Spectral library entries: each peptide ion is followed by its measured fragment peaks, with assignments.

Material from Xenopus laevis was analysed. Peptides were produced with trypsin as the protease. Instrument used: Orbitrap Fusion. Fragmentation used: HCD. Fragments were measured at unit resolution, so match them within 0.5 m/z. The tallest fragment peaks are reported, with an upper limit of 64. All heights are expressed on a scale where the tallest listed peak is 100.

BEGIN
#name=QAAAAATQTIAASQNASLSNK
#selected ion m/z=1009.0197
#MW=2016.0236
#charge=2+
"ProductMz","abundance","assignment"
"1676.9","50",""
"1657.8","36",""
"1605.7","41",""
"1586.7","29","y16-18"
"1534.7","66",""
"1533.7","43","y15"
"1433.5","37",""
"1305.5","87",""
"1304.6","66","y13"
"1279.5","35",""
"1204.9","54",""
"1203.5","78","y12"
"1121.9","29",""
"1091.4","94",""
"1090.4","96","y11"
"1019.4","100","y10"
"1000.5","71",""
"991.2","34",""
"949.5","57","y9+i"
"948.3","93","y9"
"945.3","47",""
"937.6","37",""
"910.3","40",""
"866.3","31",""
"833.9","29",""
"814.4","32","b9"
"812.1","28",""
"798.2","32",""
"784.3","71",""
"762.4","47",""
"733.2","59","y7"
"718.4","32",""
"705.1","33",""
"699.2","33",""
"695.1","44",""
"688.3","41",""
"662.3","34",""
"640.2","62",""
"619.0","53","y6"
"599.1","37",""
"586.1","31",""
"567.1","50",""
"550.2","54",""
"548.2","78","y5"
"535.5","35",""
"484.0","39","b6"
"467.2","47","b6-17"
"461.1","42","y4"
"439.2","33",""
"438.0","30",""
"414.2","31",""
"396.1","69","b5-17"
"356.0","55",""
"348.1","45","y3"
"345.1","65",""
"342.1","50","b4"
"325.0","67","b4-17"
"297.2","30",""
"285.1","27",""
"271.1","75","b3"
"253.3","27","b3-18"
"201.1","27",""
"200.1","73","b2"
"175.2","30",""
END
How sure: 0.99

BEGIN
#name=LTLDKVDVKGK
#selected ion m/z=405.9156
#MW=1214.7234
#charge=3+
"ProductMz","abundance","assignment"
"1005.5","1",""
"1001.5","2","y9"
"974.5","2",""
"956.4","1",""
"938.4","1",""
"890.4","2",""
"889.4","5","y8+i"
"888.4","19","y8"
"871.5","2","y8-18+i"
"870.4","5","y8-18"
"811.4","1",""
"774.4","4","y7+i"
"773.3","8","y7"
"771.3","3",""
"760.4","3",""
"743.3","3",""
"732.3","3",""
"698.2","7",""
"646.2","7","y6+i"
"645.3","28","y6"
"644.3","7",""
"635.2","6",""
"634.2","12",""
"571.2","15","b5"
"557.2","15",""
"551.7","16","y10(2+)"
"546.3","25","y5"
"545.2","16",""
"501.3","20","y9(2+)"
"484.3","11",""
"444.7","12","y8(2+)"
"442.3","12",""
"435.7","9","y8-18(2+)"
"431.3","16","y4"
"387.3","12","y7(2+)"
"385.1","17",""
"377.9","8",""
"343.1","7",""
"332.1","24","y3"
"314.2","9","y6-18(2+) or y3-18"
"244.1","18",""
"228.2","9",""
"226.1","19",""
"215.1","21","b2"
"208.9","8",""
"204.1","29","y2"
"187.1","77","a2"
"169.1","10",""
"147.0","14","y1"
"142.1","25",""
"130.1","16",""
"129.1","100","y1-18"
END
How sure: 0.99

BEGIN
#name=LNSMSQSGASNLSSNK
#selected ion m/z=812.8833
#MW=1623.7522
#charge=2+
"ProductMz","abundance","assignment"
"1398.6","30","y14+i"
"1397.5","36","y14"
"1364.4","9","b14"
"1310.5","13","y13"
"1180.5","40","y12+i"
"1179.3","92","y12"
"1163.5","8",""
"1162.4","13",""
"1161.6","25",""
"1105.0","10",""
"1093.5","19","y11+i"
"1092.5","48","y11"
"1076.4","10","y11-17+i"
"1075.5","22","y11-17"
"1024.9","10",""
"965.4","50","y10+i"
"964.4","100","y10"
"952.5","10",""
"946.4","14","b10-17 or y10-18"
"878.5","19","y9+i"
"877.5","86","y9"
"804.4","19",""
"796.3","14",""
"794.2","20",""
"781.2","16",""
"749.1","35","y7"
"738.4","14",""
"700.5","20",""
"692.8","24",""
"685.2","18",""
"684.0","16",""
"655.1","16",""
"652.4","26",""
"639.1","19",""
"596.8","15",""
"570.6","16",""
"565.2","16",""
"549.5","20",""
"541.8","19",""
"515.2","13","b5-18"
"486.1","33",""
"472.1","10",""
"437.1","10",""
"435.2","29","y4"
"431.2","17",""
"415.9","16",""
"399.1","14",""
"370.9","13",""
"353.3","17",""
"348.2","17","y3"
"316.1","15",""
"315.2","74","b3"
"298.0","19",""
"297.1","24","b3-18"
"274.0","24",""
"248.2","20",""
"228.1","54","b2"
"216.1","18",""
"200.0","12","a2"
"183.0","12",""
"147.2","24","y1"
"136.1","13",""
"130.2","12",""
"129.2","23","y1-18"
END
How sure: 0.99

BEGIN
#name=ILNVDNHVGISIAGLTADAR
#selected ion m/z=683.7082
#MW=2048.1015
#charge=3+
"ProductMz","abundance","assignment"
"1244.7","13","y13+i"
"1243.7","21","y13"
"1200.5","14",""
"1163.5","14",""
"1162.5","13","b11"
"1146.6","17",""
"1145.5","51","y12+i"
"1144.4","81","y12"
"1138.6","12",""
"1075.4","14","b10"
"1064.4","15",""
"1061.4","16",""
"1051.4","12",""
"1050.4","16",""
"1031.4","19",""
"974.4","36","y10"
"968.5","26","y19(2+)"
"937.5","20",""
"912.5","25","y18(2+)"
"911.8","22",""
"905.2","20","b8"
"888.5","16",""
"887.3","19","y9 or b8-18"
"867.3","16",""
"838.4","15",""
"805.6","21","y16(2+)"
"804.5","17",""
"775.3","32","y8+i"
"774.3","81","y8"
"736.3","18",""
"733.6","18",""
"704.3","23","y7+i"
"703.2","100","y7"
"674.9","20",""
"656.3","23",""
"646.3","19","y6"
"626.0","19",""
"589.2","17",""
"581.1","18",""
"580.0","24",""
"569.4","36",""
"552.2","16",""
"533.2","42","y5"
"438.1","11",""
"432.2","13","y4"
"429.0","28",""
"367.2","13",""
"358.9","16",""
"355.0","21",""
"341.1","23","b3"
"314.2","12",""
"305.1","16",""
"258.0","47",""
"246.1","67","y2"
"227.1","38","b2"
"226.2","24",""
"212.1","22",""
"201.1","33",""
"199.2","97","a2"
"187.1","60",""
"171.1","26",""
"159.0","99",""
"157.1","28","y1-18"
"129.1","49",""
END
How sure: 0.99

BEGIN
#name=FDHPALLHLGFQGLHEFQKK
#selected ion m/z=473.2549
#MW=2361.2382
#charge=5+
"ProductMz","abundance","assignment"
"1435.9","4",""
"1396.7","3",""
"1318.6","4","y11"
"1157.2","4",""
"1147.6","5",""
"1102.4","4",""
"1099.6","3",""
"1051.6","4",""
"1045.5","4",""
"1044.3","4",""
"1035.5","5","b18-18(2+)"
"1034.5","5",""
"988.4","8",""
"987.5","5","y8+i"
"986.5","11","y8"
"917.5","12",""
"916.3","5",""
"908.9","6",""
"889.4","9","y15-17(2+) or y15-18(2+)"
"882.2","10",""
"866.4","7",""
"847.3","7",""
"821.4","7",""
"816.2","14",""
"773.3","18",""
"772.2","56",""
"767.4","12",""
"757.8","15",""
"716.4","21","y12(2+)"
"712.4","12",""
"679.3","22","y5"
"659.8","24","y11(2+)"
"655.2","27","y17(3+)"
"644.3","26",""
"643.2","49",""
"633.2","16",""
"551.3","17",""
"550.3","22",""
"549.1","32",""
"532.2","19","y4-18"
"523.6","27",""
"514.2","35",""
"466.2","23","b8(2+)"
"456.1","63",""
"408.8","29","y6(2+)"
"400.2","20","b3"
"395.2","15",""
"389.2","12",""
"385.1","22",""
"364.2","13",""
"315.1","18",""
"303.0","12",""
"282.2","26",""
"272.2","64",""
"253.1","67",""
"244.1","34",""
"225.1","30",""
"207.1","31",""
"169.1","25",""
"147.1","39","y1"
"136.1","53",""
"130.0","49",""
"129.1","100","y1-18"
"120.1","63","immonium F"
END
How sure: 0.99